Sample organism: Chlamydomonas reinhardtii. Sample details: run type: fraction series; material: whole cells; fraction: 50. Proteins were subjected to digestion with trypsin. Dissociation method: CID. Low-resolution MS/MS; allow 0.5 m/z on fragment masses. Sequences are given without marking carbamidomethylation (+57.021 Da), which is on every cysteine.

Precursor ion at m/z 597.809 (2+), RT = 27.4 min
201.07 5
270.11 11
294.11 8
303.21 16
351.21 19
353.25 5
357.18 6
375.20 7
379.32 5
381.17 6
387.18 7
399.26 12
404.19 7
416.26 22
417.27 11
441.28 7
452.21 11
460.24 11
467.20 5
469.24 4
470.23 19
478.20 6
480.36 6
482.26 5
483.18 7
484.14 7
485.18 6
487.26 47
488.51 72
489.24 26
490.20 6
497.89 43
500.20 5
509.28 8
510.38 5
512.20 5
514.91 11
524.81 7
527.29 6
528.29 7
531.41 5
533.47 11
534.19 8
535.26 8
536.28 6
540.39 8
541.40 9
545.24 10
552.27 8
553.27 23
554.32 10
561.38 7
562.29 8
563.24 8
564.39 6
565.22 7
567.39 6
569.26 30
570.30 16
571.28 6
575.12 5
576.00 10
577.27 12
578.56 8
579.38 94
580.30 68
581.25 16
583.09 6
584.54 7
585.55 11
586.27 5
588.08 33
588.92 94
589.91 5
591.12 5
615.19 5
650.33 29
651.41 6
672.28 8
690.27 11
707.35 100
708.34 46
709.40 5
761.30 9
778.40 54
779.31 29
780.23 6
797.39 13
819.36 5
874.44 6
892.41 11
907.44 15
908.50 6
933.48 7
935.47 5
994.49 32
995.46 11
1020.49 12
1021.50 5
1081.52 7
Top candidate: LSSEAGYALQR (prob. 99%)
Modified residues: none
Chemical formula: C51H83N15O18
Calculated monoisotopic mass: 1193.6041 Da
Share of listed intensity explained: 41%
Protein: C3H1-type domain-containing protein (CHLRE_03g144947v5, A0A2K3DV62)
Position in protein: 795-805
Order not shown by the fragments: none
Labelled peaks: 201.07 is b2, 270.11 is b3-H2O, 303.21 is y2, 399.26 is y3-NH3 or b4-H2O, 416.26 is y3, 460.24 is a5, 469.24 is y4-H2O, 470.23 is b5-H2O or y4-NH3, 487.26 is y4, 497.89 is y9++, 527.29 is b6-H2O, 541.40 is y10++, 545.24 is b6, 588.92 is parent-H2O++, 650.33 is y5, 651.41 is y5 13C, 690.27 is b7-H2O, 707.35 is y6, 761.30 is b8-H2O, 778.40 is y7, 874.44 is b9-H2O, 892.41 is b9, 907.44 is y8, 908.50 is y8 13C, 994.49 is y9, 995.46 is y9 13C, 1020.49 is b10, 1021.50 is b10 13C, 1081.52 is y10